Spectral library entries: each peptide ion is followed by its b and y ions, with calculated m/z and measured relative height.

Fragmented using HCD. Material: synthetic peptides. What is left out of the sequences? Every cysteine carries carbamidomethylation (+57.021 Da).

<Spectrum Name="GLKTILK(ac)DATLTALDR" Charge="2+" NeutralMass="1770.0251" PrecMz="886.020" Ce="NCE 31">
<mass_to_charge>175.119 290.146 299.208 400.255 513.340 575.315 626.424 688.399 789.446 796.529 800.967 860.484 975.511 1145.616 1258.700 1371.784 1472.832</mass_to_charge>
<int>220 50 90 230 220 60 160 90 100 70 380 300 639 779 999 410 470</int>
<assignment>"y1" "y2" "b3" "b4" "b5" "y5" "b6" "y6" "y7" "b7" "y14(2+)" "y8" "y9" "y10" "y11" "y12" "y13"</assignment>
</Spectrum>

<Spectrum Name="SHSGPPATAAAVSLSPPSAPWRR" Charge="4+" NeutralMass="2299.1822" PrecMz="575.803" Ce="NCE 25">
<mass_to_charge>175.119 225.098 368.175 403.693 439.212 451.586 474.730 483.767 524.265 527.283 567.781 583.825 627.341 634.294 644.687 676.875 712.394 735.342 747.912 783.431 806.379 833.955 877.416 948.453</mass_to_charge>
<int>20 20 50 230 390 40 230 210 70 450 100 370 999 70 50 699 450 40 290 60 120 30 70 170</int>
<assignment>"y1" "b2" "b8(2+)" "b9(2+)" "b10(2+)" "y12(3+)" "b11(2+)" "y8(2+)" "b12(2+)" "y9(2+)" "b13(2+)" "y10(2+)" "y11(2+)" "b7" "y19(3+)" "y12(2+)" "y13(2+)" "b8" "y14(2+)" "y15(2+)" "b9" "y16(2+)" "b10" "b11"</assignment>
</Spectrum>

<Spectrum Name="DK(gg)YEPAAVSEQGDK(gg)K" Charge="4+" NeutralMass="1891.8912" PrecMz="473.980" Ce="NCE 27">
<mass_to_charge>147.113 261.121 325.643 345.182 358.172 374.169 389.251 409.688 415.214 445.206 453.220 502.754 504.278 521.235 538.273 561.299 573.791 593.295 622.318 650.278 689.358 747.331 818.368 889.405 905.432 1004.501 1075.538 1146.575</mass_to_charge>
<int>140 120 100 100 260 170 430 110 70 100 400 280 210 410 190 789 100 100 639 999 370 50 400 310 899 80 110 70</int>
<assignment>"y1" "b3(2+)" "b4(2+)" "y5(2+)" "b2" "b5(2+)" "y2" "b6(2+)" "y11(3+)" "b7(2+)" "y7(2+)" "y8(2+)" "y3" "b3" "y9(2+)" "y4" "y10(2+)" "y14(3+)" "y11(2+)" "b4" "y5" "b5" "b6" "b7" "y7" "y8" "y9" "y10"</assignment>
</Spectrum>

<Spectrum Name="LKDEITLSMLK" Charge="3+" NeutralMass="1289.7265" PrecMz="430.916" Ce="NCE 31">
<mass_to_charge>147.113 239.638 242.186 243.632 260.197 296.180 346.704 350.697 357.213 391.237 478.269 486.256 589.328 591.353 599.340 692.401 700.388 1031.544</mass_to_charge>
<int>250 20 140 20 390 30 20 60 80 170 999 280 40 519 140 390 120 10</int>
<assignment>"y1" "y4(2+)" "b2" "b4(2+)" "y2" "y5(2+)" "y6(2+)" "b6(2+)" "b3" "y3" "y4" "b4" "y10(2+)" "y5" "b5" "y6" "b6" "b9"</assignment>
</Spectrum>

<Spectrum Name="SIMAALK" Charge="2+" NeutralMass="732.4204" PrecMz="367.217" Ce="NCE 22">
<mass_to_charge>147.113 201.123 260.197 267.159 323.701 331.234 402.271 533.312 646.396</mass_to_charge>
<int>30 200 40 20 20 40 120 999 20</int>
<assignment>"y1" "b2" "y2" "y5(2+)" "y6(2+)" "y3" "y4" "y5" "y6"</assignment>
</Spectrum>

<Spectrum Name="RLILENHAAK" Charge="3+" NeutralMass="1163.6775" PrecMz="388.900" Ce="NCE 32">
<mass_to_charge>147.113 213.627 218.150 270.192 270.648 289.187 383.277 391.711 426.246 438.756 474.275 496.361 509.793 540.289 625.403 669.331 739.446 782.416</mass_to_charge>
<int>310 180 160 490 90 280 999 20 170 380 130 470 40 140 400 140 649 50</int>
<assignment>"y1" "y4(2+)" "y2" "b2" "y5(2+)" "y3" "b3" "y7(2+)" "y4" "b7(2+)" "b8(2+)" "b4" "b9(2+)" "y5" "b5" "y6" "b6" "y7"</assignment>
</Spectrum>

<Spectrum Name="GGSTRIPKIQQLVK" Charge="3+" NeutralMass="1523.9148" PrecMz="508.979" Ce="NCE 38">
<mass_to_charge>115.050 147.113 202.082 230.119 246.181 286.661 303.130 335.188 359.265 364.737 399.235 428.784 455.777 459.231 477.311 487.324 519.806 533.853 572.315 583.836 611.903 615.382 640.378 662.427 669.368 705.943 728.466 734.454 797.463 856.561 910.547 953.614 1038.605</mass_to_charge>
<int>170 939 70 80 310 50 10 120 150 20 50 20 250 999 100 150 180 10 829 170 30 270 100 70 70 110 270 20 480 70 110 70 60</int>
<assignment>"b2" "y1" "b3" "b5(2+)" "y2" "b6(2+)" "b4" "b7(2+)" "y3" "y6(2+)" "b8(2+)" "y7(2+)" "b9(2+)" "b5" "y8(2+)" "y4" "b10(2+)" "y9(2+)" "b6" "b11(2+)" "y10(2+)" "y5" "b12(2+)" "y11(2+)" "b7" "y12(2+)" "y6" "y13(2+)" "b8" "y7" "b9" "y8" "b10"</assignment>
</Spectrum>

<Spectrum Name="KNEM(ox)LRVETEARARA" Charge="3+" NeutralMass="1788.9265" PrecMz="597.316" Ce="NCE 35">
<mass_to_charge>237.151 272.669 387.714 831.423</mass_to_charge>
<int>111 999 444 55</int>
<assignment>"y4(2+)" "y5(2+)" "y7(2+)" "y14(2+)"</assignment>
</Spectrum>

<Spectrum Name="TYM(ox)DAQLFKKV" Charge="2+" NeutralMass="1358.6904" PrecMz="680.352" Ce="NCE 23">
<mass_to_charge>246.181 265.118 374.276 412.154 521.345 527.181 548.297 598.218 621.813 629.829 634.429 726.276 762.487 833.524 839.360 948.551 986.429 1095.587 1114.524</mass_to_charge>
<int>769 430 380 90 420 320 999 150 799 490 280 190 180 529 290 519 400 739 250</int>
<assignment>"y2" "b2" "y3" "b3" "y4" "b4" "y9(2+)" "b5" "b10(2+)" "y10(2+)" "y5" "b6" "y6" "y7" "b7" "y8" "b8" "y9" "b9"</assignment>
</Spectrum>

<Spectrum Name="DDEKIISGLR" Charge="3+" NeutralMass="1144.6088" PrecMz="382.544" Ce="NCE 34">
<mass_to_charge>175.119 216.632 231.061 288.203 345.224 360.104 393.763 432.257 486.256 488.199 545.341 601.283 658.425</mass_to_charge>
<int>350 30 90 70 310 80 20 999 40 70 210 180 100</int>
<assignment>"y1" "y4(2+)" "b2" "y2" "y3" "b3" "y7(2+)" "y4" "b9(2+)" "b4" "y5" "b5" "y6"</assignment>
</Spectrum>

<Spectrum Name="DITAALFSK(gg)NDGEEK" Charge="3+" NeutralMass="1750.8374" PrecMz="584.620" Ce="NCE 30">
<mass_to_charge>147.113 229.118 276.155 330.166 401.203 405.198 462.219 467.217 472.240 510.733 577.246 584.267 585.324 640.810 676.328 691.289 711.847 762.370 933.427 1020.459 1167.528 1280.612 1351.649</mass_to_charge>
<int>180 749 180 150 30 20 280 90 100 240 170 759 100 509 519 470 300 999 230 899 719 130 80</int>
<assignment>"y1" "b2" "y2" "b3" "b4" "y3" "y4" "y7(2+)" "b5" "y8(2+)" "y5" "y9(2+)" "b6" "y10(2+)" "y11(2+)" "y6" "y12(2+)" "y13(2+)" "y7" "y8" "y9" "y10" "y11"</assignment>
</Spectrum>

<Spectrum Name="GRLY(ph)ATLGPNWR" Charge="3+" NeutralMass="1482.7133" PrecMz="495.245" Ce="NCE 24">
<mass_to_charge>175.119 286.651 315.161 321.144 361.198 371.668 371.703 428.210 456.721 475.241 570.244 572.294 629.315 641.281 742.328 855.412 912.434</mass_to_charge>
<int>20 290 340 20 20 110 90 50 20 100 50 589 999 90 450 160 110</int>
<assignment>"y1" "y4(2+)" "y5(2+)" "b5(2+)" "y2" "b6(2+)" "y6(2+)" "b7(2+)" "b8(2+)" "y3" "b4" "y4" "y5" "b5" "b6" "b7" "b8"</assignment>
</Spectrum>

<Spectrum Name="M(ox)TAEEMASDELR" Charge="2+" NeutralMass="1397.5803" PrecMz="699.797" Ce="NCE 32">
<mass_to_charge>175.119 249.090 288.203 320.127 417.246 449.170 532.273 578.213 619.305 690.342 821.382 950.425 1079.467 1150.505 1251.552</mass_to_charge>
<int>270 999 320 280 290 120 140 60 509 789 849 799 879 869 150</int>
<assignment>"y1" "b2" "y2" "b3" "y3" "b4" "y4" "b5" "y5" "y6" "y7" "y8" "y9" "y10" "y11"</assignment>
</Spectrum>

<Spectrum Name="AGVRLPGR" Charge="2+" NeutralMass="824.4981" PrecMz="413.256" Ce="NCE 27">
<mass_to_charge>175.119 329.193 442.277 651.394</mass_to_charge>
<int>999 999 999 999</int>
<assignment>"y1" "y3" "y4" "b7"</assignment>
</Spectrum>